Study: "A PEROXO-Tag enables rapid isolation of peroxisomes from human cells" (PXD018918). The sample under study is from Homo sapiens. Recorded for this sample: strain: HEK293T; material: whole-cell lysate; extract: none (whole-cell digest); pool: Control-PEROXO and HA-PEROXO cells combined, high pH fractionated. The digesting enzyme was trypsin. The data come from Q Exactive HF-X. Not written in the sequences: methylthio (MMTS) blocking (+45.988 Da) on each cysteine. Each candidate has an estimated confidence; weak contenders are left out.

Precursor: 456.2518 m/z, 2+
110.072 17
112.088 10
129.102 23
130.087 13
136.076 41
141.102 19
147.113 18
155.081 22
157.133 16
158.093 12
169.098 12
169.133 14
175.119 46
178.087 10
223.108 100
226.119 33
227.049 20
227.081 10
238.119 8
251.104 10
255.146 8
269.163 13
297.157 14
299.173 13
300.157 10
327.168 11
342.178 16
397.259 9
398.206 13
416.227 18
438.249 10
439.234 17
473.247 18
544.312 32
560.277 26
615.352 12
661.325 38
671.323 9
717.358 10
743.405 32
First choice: APGAAPSAAAK
Estimated confidence: very high
Modifications: none
Formula: C39H66N12O13
Error: +2.0 ppm
Bond coverage: 5 of 10
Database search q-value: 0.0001
Organism: Homo sapiens
Order taken from the database: A1-P2, P6-A10
Fragment ions:
147.113  y1
544.312  y6
615.352  y7
743.405  y9
169.098  b2
226.119  b3
297.157  b4
129.102  y1-H2O
130.087  y1-NH3
299.173  y7-H2O++
141.102  a2
269.163  a4
327.168  internal-AAPS
398.206  internal-PSAAA